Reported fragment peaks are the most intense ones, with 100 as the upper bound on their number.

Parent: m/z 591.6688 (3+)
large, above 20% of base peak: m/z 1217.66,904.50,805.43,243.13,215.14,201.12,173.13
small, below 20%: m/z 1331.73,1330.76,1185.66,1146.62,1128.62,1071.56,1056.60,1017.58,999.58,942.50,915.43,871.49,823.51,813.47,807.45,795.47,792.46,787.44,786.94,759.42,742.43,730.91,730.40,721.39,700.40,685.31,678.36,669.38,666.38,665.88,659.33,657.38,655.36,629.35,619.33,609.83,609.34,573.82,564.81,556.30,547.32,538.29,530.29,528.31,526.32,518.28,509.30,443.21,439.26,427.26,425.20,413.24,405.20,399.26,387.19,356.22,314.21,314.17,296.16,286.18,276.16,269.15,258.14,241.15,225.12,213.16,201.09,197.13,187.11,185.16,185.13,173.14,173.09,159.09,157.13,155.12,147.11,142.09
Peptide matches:
- TVLEIAELVK[+58.0055]TLEEK (75%)
- anything else (25%)
Neutral mass: 1771.985 Da
Marked peaks:
147.11 y1
157.13 IA-CO internal
173.09 AE-CO internal
173.13 a2
185.13 IA internal
185.16 VL-CO internal
197.13 TL-H2O internal
201.09 AE internal
201.12 b2
213.16 VL internal
215.14 TL internal
225.12 LE-H2O internal
243.13 LE internal
258.14 y2-H2O
276.16 y2
286.18 VK[+58.0055] internal
296.16 EIA-H2O internal
314.17 EIA internal
314.21 b3
356.22 LEI internal
387.19 y3-H2O
399.26 LVK[+58.0055] internal
405.20 y3
413.24 AELV internal
427.26 LEIA internal
443.21 EIAE internal
509.30 y8++
518.28 y4
528.31 ELVK[+58.0055] internal
564.81 y9-H2O++
573.82 y9++
609.34 y10++
609.83 y10++ 13C
619.33 y5
665.88 y11++
721.39 y12-H2O++
730.40 y12++
786.94 y13++
787.44 y13++ 13C
805.43 y6
904.50 y7
999.58 y8-H2O
1017.58 y8
1128.62 y9-H2O
1146.62 y9
1217.66 y10
1330.76 y11

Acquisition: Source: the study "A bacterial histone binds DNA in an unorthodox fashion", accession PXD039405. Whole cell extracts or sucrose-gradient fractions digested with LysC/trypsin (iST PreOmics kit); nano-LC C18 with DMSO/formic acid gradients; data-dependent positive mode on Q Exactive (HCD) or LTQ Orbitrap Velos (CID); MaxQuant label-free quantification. Sample conditions: organism: Bdellovibrio bacteriovorus; material: cells; extract: whole cell extract; method: Q Exactive, HCD, 120 min gradient. Peptides were generated by digestion with trypsin. Fragmentation = HCD.